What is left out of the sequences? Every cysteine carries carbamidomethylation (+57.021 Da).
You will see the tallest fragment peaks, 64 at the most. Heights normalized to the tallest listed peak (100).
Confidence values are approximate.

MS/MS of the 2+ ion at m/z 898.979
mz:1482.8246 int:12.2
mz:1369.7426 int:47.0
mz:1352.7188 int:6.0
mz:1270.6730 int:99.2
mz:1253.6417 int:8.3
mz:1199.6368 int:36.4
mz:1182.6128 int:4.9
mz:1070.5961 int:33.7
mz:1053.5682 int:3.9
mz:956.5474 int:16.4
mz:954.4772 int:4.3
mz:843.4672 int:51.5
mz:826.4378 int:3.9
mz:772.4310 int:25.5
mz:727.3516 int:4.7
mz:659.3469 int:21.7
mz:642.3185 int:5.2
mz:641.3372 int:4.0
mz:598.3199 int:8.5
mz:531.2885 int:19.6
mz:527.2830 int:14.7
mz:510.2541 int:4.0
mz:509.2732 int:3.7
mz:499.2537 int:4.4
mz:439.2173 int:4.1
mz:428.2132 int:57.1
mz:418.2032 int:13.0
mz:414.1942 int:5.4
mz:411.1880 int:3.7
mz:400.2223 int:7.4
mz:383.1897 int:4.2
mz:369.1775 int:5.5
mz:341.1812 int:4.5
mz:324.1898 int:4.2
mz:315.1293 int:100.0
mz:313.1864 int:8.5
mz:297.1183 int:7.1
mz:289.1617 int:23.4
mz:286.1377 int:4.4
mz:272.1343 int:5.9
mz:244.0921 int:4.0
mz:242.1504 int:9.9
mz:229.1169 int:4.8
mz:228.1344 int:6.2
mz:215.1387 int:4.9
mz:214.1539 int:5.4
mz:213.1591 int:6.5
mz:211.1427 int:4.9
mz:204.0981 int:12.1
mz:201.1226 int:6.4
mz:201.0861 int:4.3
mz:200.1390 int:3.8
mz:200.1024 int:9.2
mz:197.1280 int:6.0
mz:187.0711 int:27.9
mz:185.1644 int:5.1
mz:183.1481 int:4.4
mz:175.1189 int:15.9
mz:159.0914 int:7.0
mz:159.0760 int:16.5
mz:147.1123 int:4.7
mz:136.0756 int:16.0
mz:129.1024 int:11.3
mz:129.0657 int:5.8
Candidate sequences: {"DAQLVAENIALQLENR": 0.99}
Modifications: none
Chemical formula: C76H129N23O27
Intensity explained: 84%
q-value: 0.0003
Peak labels:
mz:1482.8246 int:12.2 "y13+"
mz:1369.7426 int:47.0 "y12+"
mz:1352.7188 int:6.0 "y12-NH3+"
mz:1270.6730 int:99.2 "y11+"
mz:1253.6417 int:8.3 "y11-NH3+"
mz:1199.6368 int:36.4 "y10+"
mz:1182.6128 int:4.9 "y10-NH3+"
mz:1070.5961 int:33.7 "y9+"
mz:1053.5682 int:3.9 "y9-NH3+"
mz:956.5474 int:16.4 "y8+"
mz:954.4772 int:4.3 "unknown"
mz:843.4672 int:51.5 "y7+"
mz:826.4378 int:3.9 "y7-NH3+"
mz:772.4310 int:25.5 "y6+"
mz:727.3516 int:4.7 "unknown"
mz:659.3469 int:21.7 "y5+"
mz:642.3185 int:5.2 "y5-NH3+"
mz:641.3372 int:4.0 "y5-H2O+"
mz:598.3199 int:8.5 "b6+"
mz:531.2885 int:19.6 "y4+"
mz:527.2830 int:14.7 "b5+"
mz:510.2541 int:4.0 "b5-NH3+"
mz:509.2732 int:3.7 "b5-H2O+"
mz:499.2537 int:4.4 "unknown"
mz:439.2173 int:4.1 "unknown"
mz:428.2132 int:57.1 "b4+"
mz:418.2032 int:13.0 "y3+"
mz:414.1942 int:5.4 "unknown"
mz:411.1880 int:3.7 "b4-NH3+"
mz:400.2223 int:7.4 "unknown"
mz:383.1897 int:4.2 "unknown"
mz:369.1775 int:5.5 "unknown"
mz:341.1812 int:4.5 "unknown"
mz:324.1898 int:4.2 "unknown"
mz:315.1293 int:100.0 "b3+"
mz:313.1864 int:8.5 "int(AQL)"
mz:297.1183 int:7.1 "b3-H2O+"
mz:289.1617 int:23.4 "y2+"
mz:286.1377 int:4.4 "unknown"
mz:272.1343 int:5.9 "y2-NH3+"
mz:244.0921 int:4.0 "int(EN)"
mz:242.1504 int:9.9 "int(QL)"
mz:229.1169 int:4.8 "unknown"
mz:228.1344 int:6.2 "int(NI)"
mz:215.1387 int:4.9 "unknown"
mz:214.1539 int:5.4 "int(QL-CO)"
mz:213.1591 int:6.5 "int(LV)"
mz:211.1427 int:4.9 "unknown"
mz:204.0981 int:12.1 "unknown"
mz:201.1226 int:6.4 "unknown"
mz:201.0861 int:4.3 "int(AE)"
mz:200.1390 int:3.8 "int(NI-CO)"
mz:200.1024 int:9.2 "int(AQ)"
mz:197.1280 int:6.0 "unknown"
mz:187.0711 int:27.9 "b2+"
mz:185.1644 int:5.1 "int(LV-CO)"
mz:183.1481 int:4.4 "unknown"
mz:175.1189 int:15.9 "y1+"
mz:159.0914 int:7.0 "unknown"
mz:159.0760 int:16.5 "a2+"
mz:147.1123 int:4.7 "unknown"
mz:136.0756 int:16.0 "unknown"
mz:129.1024 int:11.3 "unknown"
mz:129.0657 int:5.8 "unknown"

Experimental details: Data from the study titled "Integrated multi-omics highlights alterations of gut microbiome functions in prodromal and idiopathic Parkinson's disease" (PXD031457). Sample details: organism: human gut metagenome; material: feces. For digestion, trypsin was used. Mass spectrometer used: Q Exactive HF.